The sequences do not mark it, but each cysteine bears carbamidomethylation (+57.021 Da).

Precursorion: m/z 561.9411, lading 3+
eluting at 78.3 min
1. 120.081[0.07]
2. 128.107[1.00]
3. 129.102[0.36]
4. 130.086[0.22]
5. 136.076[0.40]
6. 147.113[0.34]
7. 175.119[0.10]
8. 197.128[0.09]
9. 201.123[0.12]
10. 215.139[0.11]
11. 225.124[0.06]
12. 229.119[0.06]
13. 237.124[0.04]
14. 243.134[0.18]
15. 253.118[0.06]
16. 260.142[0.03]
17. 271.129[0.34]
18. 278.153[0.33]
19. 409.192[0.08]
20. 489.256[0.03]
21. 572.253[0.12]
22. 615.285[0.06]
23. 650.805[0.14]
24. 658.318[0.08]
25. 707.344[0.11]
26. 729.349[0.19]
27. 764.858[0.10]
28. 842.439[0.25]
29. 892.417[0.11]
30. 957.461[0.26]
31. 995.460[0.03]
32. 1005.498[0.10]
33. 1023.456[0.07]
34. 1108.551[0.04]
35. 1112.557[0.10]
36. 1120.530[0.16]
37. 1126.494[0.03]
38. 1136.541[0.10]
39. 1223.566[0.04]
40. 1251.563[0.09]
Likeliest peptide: [+42.0106]-LDLAGRDLTDYMMK (prob. 0.85)
Modified residues: acetylation on the N-terminus | Molecular formula: C72H118N18O24S2 | Mass error: +0.4 ppm | Matched intensity: 70% | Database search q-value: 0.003 | Precursor neutral mass: 1682.801 Da
Peak labels: y1 at 147.113, y2 at 278.153, y3 at 409.192, y4 at 572.253, y10(2+) at 615.285, y11(2+) at 650.805, y12(2+) at 707.344, y13(2+) at 764.858, b2 at 271.129, b10 at 1112.557, y1-H2O at 129.102, y1-NH3 at 130.086, y2-H2O at 260.142, b2-H2O at 253.118, a1 at 128.107, a2 at 243.134, int. LT-H2O at 197.128, int. DL-CO at 201.123, int. LT at 215.139, int. DL at 229.119, imm Y at 136.076

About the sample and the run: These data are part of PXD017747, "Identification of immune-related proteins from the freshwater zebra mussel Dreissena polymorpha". Source species: Dreissena polymorpha. Digest: trypsin. Spectra were acquired on Q Exactive HF.